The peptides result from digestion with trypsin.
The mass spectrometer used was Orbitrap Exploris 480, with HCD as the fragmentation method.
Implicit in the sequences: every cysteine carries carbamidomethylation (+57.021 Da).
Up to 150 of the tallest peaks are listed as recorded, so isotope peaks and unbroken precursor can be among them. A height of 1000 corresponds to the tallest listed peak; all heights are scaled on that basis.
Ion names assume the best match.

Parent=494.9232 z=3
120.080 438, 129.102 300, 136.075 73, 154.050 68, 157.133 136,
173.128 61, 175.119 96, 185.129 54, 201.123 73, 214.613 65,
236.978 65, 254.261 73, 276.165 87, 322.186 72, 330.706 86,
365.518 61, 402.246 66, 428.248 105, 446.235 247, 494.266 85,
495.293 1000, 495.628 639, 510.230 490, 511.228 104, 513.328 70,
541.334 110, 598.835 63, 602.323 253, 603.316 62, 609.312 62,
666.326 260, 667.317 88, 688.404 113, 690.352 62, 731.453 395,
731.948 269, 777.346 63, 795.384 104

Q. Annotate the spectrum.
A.
  175.12 y1
  276.17 y2
  510.23 y4
  609.31 y5
  666.33 y6
  185.13 b2
  428.25 b4
  541.33 b5
  688.40 b6
  446.24 y4-CH4SO
  602.32 y6-CH4SO
  777.35 y7-H2O
  157.13 a2
  120.08 Imm-F
  511.23 y4 iso1

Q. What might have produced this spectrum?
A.
1) ALKDLFEGVSM[Oxidation]TR: almost certain, 99%

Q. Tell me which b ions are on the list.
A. b2, b4, b5 and b6.

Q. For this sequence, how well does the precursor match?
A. -4.7 ppm, based on a calculated m/z of 494.9255.

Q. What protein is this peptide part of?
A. GrpE protein homolog, mitochondrial (C34C12.8, Q18421), residues 155 to 167.